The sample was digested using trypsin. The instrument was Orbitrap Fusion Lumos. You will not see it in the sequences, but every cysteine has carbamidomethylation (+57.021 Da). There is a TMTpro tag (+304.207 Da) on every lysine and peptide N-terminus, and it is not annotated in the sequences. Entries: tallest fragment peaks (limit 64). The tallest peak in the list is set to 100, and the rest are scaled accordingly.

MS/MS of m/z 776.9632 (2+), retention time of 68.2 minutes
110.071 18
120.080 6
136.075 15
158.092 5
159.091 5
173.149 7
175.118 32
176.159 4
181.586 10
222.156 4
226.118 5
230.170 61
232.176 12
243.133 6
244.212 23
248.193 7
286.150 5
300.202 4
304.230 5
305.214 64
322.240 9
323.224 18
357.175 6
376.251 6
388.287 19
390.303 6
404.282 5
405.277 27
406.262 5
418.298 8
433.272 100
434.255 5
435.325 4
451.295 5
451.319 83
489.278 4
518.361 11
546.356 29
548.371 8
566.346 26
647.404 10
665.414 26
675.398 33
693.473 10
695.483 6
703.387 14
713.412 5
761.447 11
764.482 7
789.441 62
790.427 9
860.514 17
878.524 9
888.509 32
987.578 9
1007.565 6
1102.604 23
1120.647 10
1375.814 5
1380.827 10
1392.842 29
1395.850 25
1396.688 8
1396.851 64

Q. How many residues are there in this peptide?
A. It contains 8 residues.

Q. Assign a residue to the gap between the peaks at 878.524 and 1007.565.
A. gap=129.041; residue=glutamate (E); residue mass=129.043

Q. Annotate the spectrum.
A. int IE at 243.133; tag ion at 305.214; int IEN at 357.175; a1 at 405.277; b1 at 433.272; y1 at 451.319; a2 at 518.361; b2 at 546.356; y2 at 566.346; a3 at 647.404; y3 at 665.414; b3 at 675.398; a4 at 761.447; y4 at 764.482; b4 at 789.441; y5-H2O at 860.514; y5 at 878.524; b5 at 888.509; b6 at 987.578; y6 at 1007.565; b7 at 1102.604; y7 at 1120.647

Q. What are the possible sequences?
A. QIENVVDK (almost certain)